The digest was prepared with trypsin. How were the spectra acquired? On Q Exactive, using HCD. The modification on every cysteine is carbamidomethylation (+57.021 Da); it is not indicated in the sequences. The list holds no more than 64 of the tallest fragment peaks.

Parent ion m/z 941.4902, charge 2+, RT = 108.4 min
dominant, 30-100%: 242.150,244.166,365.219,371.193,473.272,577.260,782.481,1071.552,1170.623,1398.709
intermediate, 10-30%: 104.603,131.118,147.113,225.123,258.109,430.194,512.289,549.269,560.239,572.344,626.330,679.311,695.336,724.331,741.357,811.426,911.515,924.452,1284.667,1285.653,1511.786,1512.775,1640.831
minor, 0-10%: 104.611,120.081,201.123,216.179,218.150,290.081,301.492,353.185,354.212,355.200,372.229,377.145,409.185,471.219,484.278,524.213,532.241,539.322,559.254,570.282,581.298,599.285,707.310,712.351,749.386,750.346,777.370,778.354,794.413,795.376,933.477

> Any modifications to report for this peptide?
No, nothing to report.

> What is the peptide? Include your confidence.
1) LQELNNVCEPIVTQPK (99%)

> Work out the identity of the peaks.
147.11	y1
244.17	y2
372.23	y3
473.27	y4
572.34	y5
782.48	y7
911.52	y8
1071.55	y9
1170.62	y10
1284.67	y11
1398.71	y12
1511.79	y13
1640.83	y14
242.15	b2
371.19	b3
484.28	b4
811.43	b7
354.21	y3-H2O
355.20	y3-NH3
225.12	b2-NH3
353.19	b3-H2O
581.30	b5-NH3
695.34	b6-NH3
794.41	b7-NH3
201.12	int(VT)
258.11	int(QE)
290.08	int(CE)
471.22	int(ELNN)
539.32	int(PIVTQ)